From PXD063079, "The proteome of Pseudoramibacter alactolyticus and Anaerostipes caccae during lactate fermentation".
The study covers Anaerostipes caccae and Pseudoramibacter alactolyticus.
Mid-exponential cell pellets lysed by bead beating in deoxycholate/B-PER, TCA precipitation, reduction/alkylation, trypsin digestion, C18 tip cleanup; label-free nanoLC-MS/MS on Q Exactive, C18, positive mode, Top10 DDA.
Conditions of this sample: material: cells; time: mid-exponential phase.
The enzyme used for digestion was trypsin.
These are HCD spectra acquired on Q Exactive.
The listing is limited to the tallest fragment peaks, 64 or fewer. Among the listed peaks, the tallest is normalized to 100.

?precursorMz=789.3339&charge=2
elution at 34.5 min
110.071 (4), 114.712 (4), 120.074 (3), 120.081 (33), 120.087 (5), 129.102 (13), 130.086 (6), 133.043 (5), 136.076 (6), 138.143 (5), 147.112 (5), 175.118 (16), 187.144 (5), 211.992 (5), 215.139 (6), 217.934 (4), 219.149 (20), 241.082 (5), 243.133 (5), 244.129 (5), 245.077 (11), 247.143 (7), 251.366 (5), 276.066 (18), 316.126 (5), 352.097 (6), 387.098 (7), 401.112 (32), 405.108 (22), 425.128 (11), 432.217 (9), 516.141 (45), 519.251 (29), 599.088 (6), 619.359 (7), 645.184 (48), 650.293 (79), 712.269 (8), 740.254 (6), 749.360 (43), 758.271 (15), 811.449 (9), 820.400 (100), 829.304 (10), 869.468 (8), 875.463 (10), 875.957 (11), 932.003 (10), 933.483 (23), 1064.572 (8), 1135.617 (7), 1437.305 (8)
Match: (pyro)-QEC(cam)DEIAVMSQER
Assignment confidence: 99%
Modified residues: cyclisation to pyroglutamate on the N-terminus and carbamidomethylation on C3 | Calculated monoisotopic mass: 1576.6498 Da | Precursor error: +2.2 ppm | Matched intensity: 68% | Bonds covered: 10 of 12 | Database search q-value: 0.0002 | Protein: Acetyl-CoA acetyltransferase (HMP0721_1667, E6MHW2) | Residues: 179-191 | Measured neutral mass: 1576.653 Da
Peak identities:
820.400	y7+
650.293	y5+
645.184	b5+
516.141	b4+
749.360	y6+
401.112	b3+
519.251	y4+
933.483	y8+
405.108	int(EC(cam)D)
276.066	int(C(cam)D)
175.118	y1+
758.271	b6+
245.077	int(DE)
829.304	b7+
432.217	y3+
387.098	int(EC(cam)D-H2O)
740.254	b6-H2O+
215.139	int(EI-CO)
133.043	Imm-C(cam)
241.082	b2+
243.133	int(EI)